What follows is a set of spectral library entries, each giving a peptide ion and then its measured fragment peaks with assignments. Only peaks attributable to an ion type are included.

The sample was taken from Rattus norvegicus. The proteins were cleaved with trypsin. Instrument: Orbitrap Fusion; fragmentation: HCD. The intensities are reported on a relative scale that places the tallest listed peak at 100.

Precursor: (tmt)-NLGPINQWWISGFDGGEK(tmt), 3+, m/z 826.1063
mz 120.081 intens 20 "imm(F)"
mz 155.081 intens 4 "GP internal"
mz 159.092 intens 100 "imm(W)"
mz 230.170 intens 38 "intact tag"
mz 243.108 intens 7 "NQ internal"
mz 325.187 intens 3 "PIN internal"
mz 344.213 intens 19 "b(1)"
mz 345.171 intens 3 "WW-CO internal"
mz 373.167 intens 3 "WW internal"
mz 376.276 intens 30 "y(1)"
mz 429.303 intens 9 "a(2)"
mz 457.297 intens 22 "b(2)"
mz 505.319 intens 5 "y(2)"
mz 514.319 intens 61 "b(3)"
mz 562.340 intens 9 "y(3)"
mz 611.372 intens 6 "b(4)"
mz 619.362 intens 43 "y(4)"
mz 696.461 intens 19 "a(5)"
mz 724.456 intens 33 "b(5)"
mz 734.389 intens 20 "y(5)"
mz 810.503 intens 3 "a(6)"
mz 838.499 intens 27 "b(6)"
mz 881.457 intens 7 "y(6)"
mz 938.479 intens 13 "y(7)"
mz 938.562 intens 9 "a(7)"
mz 949.531 intens 3 "b(7)-NH3"
mz 966.557 intens 50 "b(7)"
mz 1007.500 intens 4 "y(8)-H2O"
mz 1025.509 intens 24 "y(8)"
mz 1124.639 intens 7 "a(8)"
mz 1138.593 intens 9 "y(9)"
mz 1152.635 intens 12 "b(8)"
Certainty: 0.99

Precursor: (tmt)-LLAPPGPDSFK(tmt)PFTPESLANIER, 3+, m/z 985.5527
mz 120.081 intens 4 "imm(F)"
mz 175.119 intens 19 "y(1)"
mz 217.134 intens 3 "PF-CO internal"
mz 227.103 intens 5 "PE internal"
mz 230.170 intens 100 "intact tag"
mz 245.129 intens 3 "PF internal"
mz 252.134 intens 3 "PPG internal"
mz 296.124 intens 3 "PES-H2O internal"
mz 304.162 intens 3 "y(2)"
mz 314.135 intens 5 "PES internal"
mz 315.259 intens 32 "a(1)"
mz 343.255 intens 70 "b(1)"
mz 346.176 intens 4 "PFT internal"
mz 367.162 intens 11 "PGPD internal"
mz 417.247 intens 3 "y(3)"
mz 428.344 intens 12 "a(2)"
mz 456.339 intens 72 "b(2)"
mz 464.214 intens 14 "PPGPD internal"
mz 499.381 intens 10 "a(3)"
mz 514.262 intens 3 "y(4)-NH3"
mz 527.376 intens 49 "b(3)"
mz 531.288 intens 3 "y(4)"
mz 592.366 intens 5 "SFK(tmt) internal"
mz 602.326 intens 4 "y(5)"
mz 612.299 intens 3 "PESLAN internal"
mz 715.411 intens 3 "y(6)"
mz 791.473 intens 4 "b(11) 2+"
mz 802.442 intens 11 "y(7)"
mz 983.036 intens 7 "y(15) 2+"
mz 1028.536 intens 21 "y(9)"
mz 1129.583 intens 5 "y(10)"
mz 1166.113 intens 4 "y(19) 2+"
mz 1166.614 intens 6 "y(19) 2+ iso1"
mz 1214.639 intens 4 "y(20) 2+"
mz 1215.140 intens 7 "y(20) 2+ iso1"
mz 1276.652 intens 3 "y(11)"
mz 1356.686 intens 3 "y(12)-NH3"
mz 1373.704 intens 32 "y(12)"
Certainty: 0.99

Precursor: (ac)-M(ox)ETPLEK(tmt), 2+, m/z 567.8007
mz 162.058 intens 10 "a(1)"
mz 171.113 intens 3 "TP-CO internal"
mz 181.097 intens 3 "TP-H2O internal"
mz 183.149 intens 27 "PL-CO internal"
mz 190.053 intens 92 "b(1)"
mz 199.108 intens 3 "TP internal"
mz 203.103 intens 4 "ET-CO internal"
mz 211.144 intens 9 "PL internal"
mz 213.087 intens 17 "ET-H2O internal"
mz 230.170 intens 55 "intact tag"
mz 231.097 intens 3 "ET internal"
mz 255.097 intens 22 "b(2)-CH4SO"
mz 310.140 intens 7 "ETP-H2O internal"
mz 319.096 intens 9 "b(2)"
mz 328.150 intens 4 "ETP internal"
mz 340.187 intens 4 "PLE internal"
mz 356.145 intens 6 "b(3)-CH4SO"
mz 358.231 intens 6 "y(4) 2+"
mz 376.276 intens 65 "y(1)"
mz 402.133 intens 3 "b(3)-H2O"
mz 487.308 intens 10 "y(2)-H2O"
mz 505.319 intens 82 "y(2)"
mz 600.391 intens 2 "y(3)-H2O"
mz 618.402 intens 54 "y(3)"
mz 697.444 intens 4 "y(4)-H2O"
mz 715.455 intens 100 "y(4)"
mz 816.503 intens 4 "y(5)"
mz 927.532 intens 3 "y(6)-H2O"
mz 945.543 intens 3 "y(6)"
Certainty: 0.99

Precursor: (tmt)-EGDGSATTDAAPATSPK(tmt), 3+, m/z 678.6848
mz 141.102 intens 19 "AP-CO internal"
mz 167.082 intens 5 "SP-H2O internal"
mz 169.097 intens 16 "AP internal"
mz 185.092 intens 8 "SP internal"
mz 217.082 intens 6 "TD internal"
mz 230.170 intens 26 "intact tag"
mz 237.168 intens 9 "y(2) 2+"
mz 252.134 intens 7 "PAT-H2O internal"
mz 270.145 intens 6 "PAT internal"
mz 288.119 intens 3 "TDA internal"
mz 300.119 intens 7 "TTD-H2O internal"
mz 318.130 intens 3 "TTD internal"
mz 331.218 intens 4 "a(1)"
mz 359.213 intens 9 "b(1)"
mz 376.276 intens 26 "y(1)"
mz 406.248 intens 4 "y(6)-H2O 2+"
mz 416.235 intens 8 "b(2)"
mz 473.329 intens 100 "y(2)"
mz 531.262 intens 74 "b(3)"
mz 542.351 intens 3 "y(3)-H2O"
mz 560.361 intens 25 "y(3)"
mz 588.283 intens 16 "b(4)"
mz 647.320 intens 8 "a(5)"
mz 657.305 intens 19 "b(5)-H2O"
mz 661.409 intens 28 "y(4)"
mz 675.315 intens 36 "b(5)"
mz 714.435 intens 4 "y(5)-H2O"
mz 718.358 intens 13 "a(6)"
mz 728.342 intens 7 "b(6)-H2O"
mz 732.446 intens 15 "y(5)"
mz 746.352 intens 47 "b(6)"
mz 811.488 intens 4 "y(6)-H2O"
mz 829.390 intens 11 "b(7)-H2O"
mz 829.498 intens 34 "y(6)"
mz 847.400 intens 9 "b(7)"
mz 930.437 intens 3 "b(8)-H2O"
mz 1045.463 intens 3 "b(9)-H2O"
mz 1063.474 intens 37 "b(9)"
mz 1134.511 intens 14 "b(10)"
mz 1177.552 intens 4 "a(11)"
mz 1205.547 intens 7 "b(11)"
Certainty: 0.99